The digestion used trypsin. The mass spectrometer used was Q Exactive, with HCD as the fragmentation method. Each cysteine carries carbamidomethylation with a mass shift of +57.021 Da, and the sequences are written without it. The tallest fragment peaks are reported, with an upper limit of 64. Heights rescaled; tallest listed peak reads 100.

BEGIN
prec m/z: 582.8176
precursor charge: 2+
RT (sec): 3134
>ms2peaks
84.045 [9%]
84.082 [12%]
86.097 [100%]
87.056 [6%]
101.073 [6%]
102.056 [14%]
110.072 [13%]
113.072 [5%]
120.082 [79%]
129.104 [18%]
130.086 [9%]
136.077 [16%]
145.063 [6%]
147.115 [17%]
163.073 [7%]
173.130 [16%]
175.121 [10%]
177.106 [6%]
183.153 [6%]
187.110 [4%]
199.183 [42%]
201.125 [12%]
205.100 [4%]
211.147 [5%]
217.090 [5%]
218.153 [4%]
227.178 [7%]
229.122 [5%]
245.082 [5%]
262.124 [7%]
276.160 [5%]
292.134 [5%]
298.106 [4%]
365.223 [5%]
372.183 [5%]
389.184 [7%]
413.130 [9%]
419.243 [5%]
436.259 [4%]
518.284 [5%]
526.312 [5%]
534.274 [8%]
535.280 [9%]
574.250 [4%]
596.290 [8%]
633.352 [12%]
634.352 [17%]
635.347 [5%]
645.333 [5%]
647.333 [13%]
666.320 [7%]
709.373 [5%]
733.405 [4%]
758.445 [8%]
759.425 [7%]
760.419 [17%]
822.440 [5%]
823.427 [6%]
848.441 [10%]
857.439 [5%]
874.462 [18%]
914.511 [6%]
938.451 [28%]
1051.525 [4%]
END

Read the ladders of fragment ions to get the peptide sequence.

The 2+ precursor ion, m/z 582.8176, has neutral mass 1163.621 Da.

y ions read from the C-terminal end; the starting point is water plus a proton (19.018):
y1 147.115: +128.097 = K
y2 218.153: +71.038 = A
y3 365.223: +147.070 = F
y4 436.259: +71.036 = A
y5 596.290: +160.031 = C(+57.02)
y6 709.373: +113.083 = L/I
y7 823.427: +114.054 = N
y8 938.451: +115.024 = D
y9 1051.525: +113.074 = L/I
What is left from the last y ion to MH+: 113.10 = L/I

The matching peptide is LIDNICAFAK; 1163.601 Da is its calculated mass. The ladders do not distinguish L from I.

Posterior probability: 0.99
Interpreted peaks:
- 147.115: y1
- 218.153: y2
- 365.223: y3
- 436.259: y4
- 596.290: y5
- 709.373: y6
- 823.427: y7
- 938.451: y8
- 1051.525: y9
- 227.178: b2
- 129.104: y1-18
- 130.086: y1-17
- 201.125: y2-17
- 199.183: a2
- 229.122: int ID
- 84.082: Imm-K-17
- 86.097: Imm-L/I
- 87.056: Imm-N
- 120.082: Imm-F